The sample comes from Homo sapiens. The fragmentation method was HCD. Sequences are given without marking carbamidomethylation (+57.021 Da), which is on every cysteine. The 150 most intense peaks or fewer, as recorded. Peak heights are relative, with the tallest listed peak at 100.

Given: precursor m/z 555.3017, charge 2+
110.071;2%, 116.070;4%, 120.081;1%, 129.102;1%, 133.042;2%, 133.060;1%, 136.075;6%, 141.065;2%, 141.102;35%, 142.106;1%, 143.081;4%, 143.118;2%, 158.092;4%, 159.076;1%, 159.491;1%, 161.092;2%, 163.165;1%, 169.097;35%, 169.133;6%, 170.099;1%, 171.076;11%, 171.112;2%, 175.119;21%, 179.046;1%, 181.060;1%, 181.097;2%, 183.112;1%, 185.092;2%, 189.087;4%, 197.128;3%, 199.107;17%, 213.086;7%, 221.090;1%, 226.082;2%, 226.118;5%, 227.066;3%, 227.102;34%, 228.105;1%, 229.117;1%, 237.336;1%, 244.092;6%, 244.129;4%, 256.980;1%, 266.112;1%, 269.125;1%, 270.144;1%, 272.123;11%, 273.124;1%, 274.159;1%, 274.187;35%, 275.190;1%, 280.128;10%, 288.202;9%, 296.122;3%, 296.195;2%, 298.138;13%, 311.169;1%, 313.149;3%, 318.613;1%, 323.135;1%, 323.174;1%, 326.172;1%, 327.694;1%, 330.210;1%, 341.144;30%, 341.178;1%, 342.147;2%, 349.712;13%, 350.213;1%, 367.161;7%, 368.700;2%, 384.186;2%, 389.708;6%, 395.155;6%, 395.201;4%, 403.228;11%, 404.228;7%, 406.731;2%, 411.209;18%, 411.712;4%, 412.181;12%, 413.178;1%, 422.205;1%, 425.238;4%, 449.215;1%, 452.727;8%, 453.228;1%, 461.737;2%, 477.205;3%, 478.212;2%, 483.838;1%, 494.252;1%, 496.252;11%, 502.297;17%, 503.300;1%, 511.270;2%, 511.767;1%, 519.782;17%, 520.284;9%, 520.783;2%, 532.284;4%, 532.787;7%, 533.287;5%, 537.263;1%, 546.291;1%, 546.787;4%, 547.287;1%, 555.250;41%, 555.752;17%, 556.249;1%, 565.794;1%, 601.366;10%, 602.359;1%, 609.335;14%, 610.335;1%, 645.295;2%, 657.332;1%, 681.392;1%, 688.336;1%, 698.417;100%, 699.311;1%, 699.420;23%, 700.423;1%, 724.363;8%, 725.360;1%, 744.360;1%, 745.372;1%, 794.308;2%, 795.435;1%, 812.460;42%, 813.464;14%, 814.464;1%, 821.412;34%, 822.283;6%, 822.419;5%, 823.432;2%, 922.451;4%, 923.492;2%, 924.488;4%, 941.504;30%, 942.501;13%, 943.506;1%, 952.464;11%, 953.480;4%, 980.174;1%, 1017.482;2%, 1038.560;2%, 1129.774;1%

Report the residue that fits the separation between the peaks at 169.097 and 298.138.
The peaks are 129.041 apart, matching glutamate (E) with residue mass 129.043.

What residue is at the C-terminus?
The residue is arginine (R).

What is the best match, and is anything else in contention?
- APENPVVEVR 99%

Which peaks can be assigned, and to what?
175.119 = y1, 274.187 = y2, 403.228 = y3, 502.297 = y4, 601.366 = y5, 698.417 = y6, 349.712 = y6^2, 812.460 = y7, 406.731 = y7^2, 941.504 = y8, 1038.560 = y9, 519.782 = y9^2, 169.097 = b2, 298.138 = b3, 412.181 = b4, 158.092 = y1-17, 681.392 = y6-17, 795.435 = y7-17, 923.492 = y8-18, 511.270 = y9-17^2, 280.128 = b3-18, 395.155 = b4-17, 141.102 = a2, 270.144 = a3, 384.186 = a4, 546.291 = prec-18^2, 546.787 = prec-17^2, 169.133 = int PV-28, 197.128 = int PV, 199.107 = int PE-28, 226.082 = int EN-18, 227.102 = int PE, 229.117 = int VE, 244.092 = int EN, 296.195 = int PVV, 311.169 = int NPV, 323.135 = int PEN-18, 341.144 = int PEN, 425.238 = int PVVE, 537.263 = int PENPV, 142.106 = a2 isotope, 170.099 = b2 isotope, 228.105 = int PE isotope, 275.190 = y2 isotope, 342.147 = int PEN isotope, 350.213 = y6^2 isotope, 503.300 = y4 isotope, 511.767 = y9-17^2 isotope, 520.284 = y9^2 isotope, 520.783 = y9^2 2nd isotope, 547.287 = prec-17^2 isotope, 699.420 = y6 isotope, 700.423 = y6 2nd isotope, 813.464 = y7 isotope, 814.464 = y7 2nd isotope, 942.501 = y8 isotope, 943.506 = y8 2nd isotope

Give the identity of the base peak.
That's y6 at m/z 698.417, in other words the last 6 residues (PVVEVR), charge 1+.